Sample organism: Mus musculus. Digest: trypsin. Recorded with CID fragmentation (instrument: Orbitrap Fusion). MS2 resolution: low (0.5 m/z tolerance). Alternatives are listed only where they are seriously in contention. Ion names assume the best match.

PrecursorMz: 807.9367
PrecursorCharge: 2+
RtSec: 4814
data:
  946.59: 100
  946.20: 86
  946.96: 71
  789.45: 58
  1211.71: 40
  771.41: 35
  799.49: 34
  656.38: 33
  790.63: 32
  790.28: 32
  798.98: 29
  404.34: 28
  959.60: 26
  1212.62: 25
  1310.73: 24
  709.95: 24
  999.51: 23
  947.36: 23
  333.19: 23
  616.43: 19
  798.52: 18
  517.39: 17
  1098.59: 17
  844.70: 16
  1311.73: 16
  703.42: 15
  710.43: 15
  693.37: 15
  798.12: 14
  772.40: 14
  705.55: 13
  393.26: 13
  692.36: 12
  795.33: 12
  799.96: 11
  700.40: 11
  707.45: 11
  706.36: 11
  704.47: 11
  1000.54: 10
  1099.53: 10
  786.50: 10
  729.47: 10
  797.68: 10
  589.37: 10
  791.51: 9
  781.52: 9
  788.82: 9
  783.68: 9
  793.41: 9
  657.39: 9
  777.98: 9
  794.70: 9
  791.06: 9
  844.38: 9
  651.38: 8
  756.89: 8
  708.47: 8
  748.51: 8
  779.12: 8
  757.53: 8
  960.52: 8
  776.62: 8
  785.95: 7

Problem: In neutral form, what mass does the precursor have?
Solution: Neutral mass = 2 × (m/z − 1.00728) = 1613.859 Da.

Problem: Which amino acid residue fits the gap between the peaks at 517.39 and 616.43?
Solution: The match is valine (V): gap 99.04, residue mass 99.07.

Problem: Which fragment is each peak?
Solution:
y10	1211.71
y6	771.41
y5	656.38
precursor-H2O 2+	798.98
b1	404.34
b6	959.60
y10 13C	1212.62
y8	999.51
b3	616.43
b2	517.39
y9	1098.59
b5	844.70
y6 13C	772.40
y8 13C	1000.54
y9 13C	1099.53
b4	729.47
y5 13C	657.39
b6 13C	960.52

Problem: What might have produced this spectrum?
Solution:
* [+304.2054]-VLVLDDTNHER 0.99

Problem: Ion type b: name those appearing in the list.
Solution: b1, b2, b3, b4, b5 and b6.

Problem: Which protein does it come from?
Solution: 2',3'-cyclic-nucleotide 3'-phosphodiesterase (Cnp, P16330), residues 117 to 127.

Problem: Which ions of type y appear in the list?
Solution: y5, y6, y8, y9 and y10.